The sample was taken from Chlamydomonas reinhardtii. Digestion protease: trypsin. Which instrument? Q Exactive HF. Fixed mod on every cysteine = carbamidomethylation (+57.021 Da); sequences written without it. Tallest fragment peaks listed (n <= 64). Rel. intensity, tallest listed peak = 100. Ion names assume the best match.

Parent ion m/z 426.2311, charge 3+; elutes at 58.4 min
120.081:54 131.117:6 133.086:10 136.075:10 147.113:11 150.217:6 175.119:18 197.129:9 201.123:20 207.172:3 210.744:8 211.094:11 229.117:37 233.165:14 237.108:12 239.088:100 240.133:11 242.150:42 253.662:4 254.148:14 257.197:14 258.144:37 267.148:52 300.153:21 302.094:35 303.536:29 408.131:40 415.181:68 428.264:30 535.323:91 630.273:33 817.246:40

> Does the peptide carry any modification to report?
No reportable modification.

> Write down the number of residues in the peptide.
11 residues.

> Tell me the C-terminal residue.
Lysine, i.e. K.

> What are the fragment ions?
120.081	immonium F
147.113	y1
201.123	a2
229.117	b2
258.144	y2-NH3
300.153	b3
415.181	b4
535.323	y4

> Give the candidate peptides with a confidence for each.
IDADLDVFIQK
Confidence: 98%

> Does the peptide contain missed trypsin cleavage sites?
No site was missed.

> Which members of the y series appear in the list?
y1 and y4.

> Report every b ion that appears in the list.
b2, b3 and b4.

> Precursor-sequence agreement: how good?
That is an error of +0.3 ppm, since the calculated m/z is 426.2310.